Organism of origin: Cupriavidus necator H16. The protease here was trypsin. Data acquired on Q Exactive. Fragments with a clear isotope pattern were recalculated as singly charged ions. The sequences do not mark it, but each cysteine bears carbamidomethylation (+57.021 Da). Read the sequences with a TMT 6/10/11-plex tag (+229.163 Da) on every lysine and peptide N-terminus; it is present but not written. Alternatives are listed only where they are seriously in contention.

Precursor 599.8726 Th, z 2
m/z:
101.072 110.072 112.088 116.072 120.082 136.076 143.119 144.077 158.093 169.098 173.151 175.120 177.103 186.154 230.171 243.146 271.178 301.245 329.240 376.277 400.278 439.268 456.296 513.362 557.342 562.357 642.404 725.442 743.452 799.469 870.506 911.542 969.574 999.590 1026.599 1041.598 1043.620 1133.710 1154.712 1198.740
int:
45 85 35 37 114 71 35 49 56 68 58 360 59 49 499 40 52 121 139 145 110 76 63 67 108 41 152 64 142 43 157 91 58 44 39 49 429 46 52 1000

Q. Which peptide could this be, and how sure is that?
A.
1. VALETPAIR, probability 0.99

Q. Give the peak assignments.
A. 112.088 = Imm-R-NH3, 158.093 = y1-NH3+, 175.120 = y1+, 230.171 = tag ion, 271.178 = y2-NH3+, 301.245 = a1+, 329.240 = b1+, 400.278 = b2+, 439.268 = y4-NH3+, 456.296 = y4+, 513.362 = b3+, 557.342 = y5+, 642.404 = b4+, 725.442 = b5-H2O+, 743.452 = b5+, 799.469 = y7+, 870.506 = y8+, 911.542 = b7+, 1198.740 = prec+

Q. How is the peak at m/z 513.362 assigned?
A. The identity of the m/z 513.362 peak is b3+: the first 3 residues (VAL), charge 1+.

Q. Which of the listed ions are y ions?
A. y1, y4, y5, y7 and y8.